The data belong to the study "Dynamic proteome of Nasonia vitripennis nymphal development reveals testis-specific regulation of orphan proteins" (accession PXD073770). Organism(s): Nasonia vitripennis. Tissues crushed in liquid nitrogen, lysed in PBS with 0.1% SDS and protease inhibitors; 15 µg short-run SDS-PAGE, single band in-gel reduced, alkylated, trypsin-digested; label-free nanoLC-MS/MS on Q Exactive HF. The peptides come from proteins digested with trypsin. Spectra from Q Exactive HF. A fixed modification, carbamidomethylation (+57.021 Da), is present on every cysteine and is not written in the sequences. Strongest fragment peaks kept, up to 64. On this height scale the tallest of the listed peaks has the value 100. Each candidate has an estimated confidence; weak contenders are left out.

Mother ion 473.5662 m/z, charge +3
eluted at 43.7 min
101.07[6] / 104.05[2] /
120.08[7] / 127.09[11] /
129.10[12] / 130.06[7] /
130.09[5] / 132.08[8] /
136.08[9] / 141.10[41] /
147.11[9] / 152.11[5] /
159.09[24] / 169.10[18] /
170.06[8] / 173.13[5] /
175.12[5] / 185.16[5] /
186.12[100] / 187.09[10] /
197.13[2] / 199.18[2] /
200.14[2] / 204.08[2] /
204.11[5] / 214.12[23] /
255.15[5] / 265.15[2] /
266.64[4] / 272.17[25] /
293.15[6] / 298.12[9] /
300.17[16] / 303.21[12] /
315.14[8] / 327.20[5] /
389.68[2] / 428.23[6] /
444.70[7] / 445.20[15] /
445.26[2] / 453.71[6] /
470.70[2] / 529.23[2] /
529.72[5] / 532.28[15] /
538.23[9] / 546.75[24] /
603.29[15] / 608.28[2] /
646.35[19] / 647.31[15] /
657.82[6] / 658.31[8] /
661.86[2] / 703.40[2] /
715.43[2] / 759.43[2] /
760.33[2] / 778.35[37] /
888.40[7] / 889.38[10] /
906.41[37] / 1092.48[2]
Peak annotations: Q immonium at 101.07, M immonium at 104.05, y1-H2O at 129.10, y1-NH3 at 130.09, y1 at 147.11, y2++ at 152.11, W immonium at 159.09, a2 at 186.12, b2 at 214.12, y4++ at 266.64, int(LW-CO) at 272.17, int(LW) at 300.17, y2 at 303.21, int(WQ) at 315.14, b3 at 327.20, y6++ at 389.68, int(LWQ) at 428.23, y7-H2O++ at 444.70, y7-NH3++ at 445.20, y7++ at 453.71, y4 at 532.28, y8-NH3++ at 538.23, y8++ at 546.75, y9++ at 603.29, y5 at 647.31, y6 at 778.35, y7-H2O at 888.40, y7-NH3 at 889.38, y7 at 906.41, y8 at 1092.48
Match: NVLWQMDNDRK [near certain, 99%]
Elemental formula: C60H95N19O19S
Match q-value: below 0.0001
From protein: Enolase-phosphatase E1 (A0A7M7Q3N3)
Position in protein: 98-108
Taxon: Nasonia vitripennis
Neutral mass: 1417.677 Da
Order taken from the database: N1-V2, N8-D9